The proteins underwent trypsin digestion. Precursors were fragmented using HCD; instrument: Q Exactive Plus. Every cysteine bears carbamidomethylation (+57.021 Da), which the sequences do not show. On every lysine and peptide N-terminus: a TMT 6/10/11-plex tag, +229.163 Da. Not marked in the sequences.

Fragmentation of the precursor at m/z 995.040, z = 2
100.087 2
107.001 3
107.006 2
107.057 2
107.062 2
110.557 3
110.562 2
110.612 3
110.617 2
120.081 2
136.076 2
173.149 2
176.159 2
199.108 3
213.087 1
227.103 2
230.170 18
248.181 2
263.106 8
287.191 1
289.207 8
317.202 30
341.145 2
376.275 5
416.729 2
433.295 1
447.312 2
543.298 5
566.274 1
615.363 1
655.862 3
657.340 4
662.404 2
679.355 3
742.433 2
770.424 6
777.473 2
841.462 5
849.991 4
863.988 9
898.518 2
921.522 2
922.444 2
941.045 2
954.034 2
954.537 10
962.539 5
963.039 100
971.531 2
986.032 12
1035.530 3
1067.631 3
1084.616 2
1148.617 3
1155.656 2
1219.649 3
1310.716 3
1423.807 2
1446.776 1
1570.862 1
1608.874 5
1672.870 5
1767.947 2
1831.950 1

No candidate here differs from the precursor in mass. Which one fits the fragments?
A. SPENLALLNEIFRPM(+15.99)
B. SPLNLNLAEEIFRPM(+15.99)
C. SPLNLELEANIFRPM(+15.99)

A

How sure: strong, 85%
Alternatives: SPENLALLNEIFRP(+15.99)M - very weak, 15%
Peak assignments (first sequence): 120.081 (Imm-F); 199.108 (y2-CH4SO); 230.170 (intact tag); 263.106 (y2); 289.207 (a1); 317.202 (b1); 341.145 (int(PEN)); 543.298 (b3); 566.274 (y4); 615.363 (y5-CH4SO); 657.340 (b4); 679.355 (y5); 742.433 (a5); 770.424 (b5); 841.462 (b6); 863.988 (b13²⁺); 922.444 (y7); 954.537 (b7); 963.039 (parent-CH4SO²⁺); 971.531 (y8-CH4SO); 986.032 (parent-H2O²⁺); 1035.530 (y8); 1067.631 (b8); 1084.616 (y9-CH4SO); 1148.617 (y9); 1155.656 (y10-CH4SO); 1219.649 (y10); 1310.716 (b10); 1423.807 (b11); 1446.776 (y12); 1570.862 (b12); 1608.874 (y14-CH4SO); 1672.870 (y14)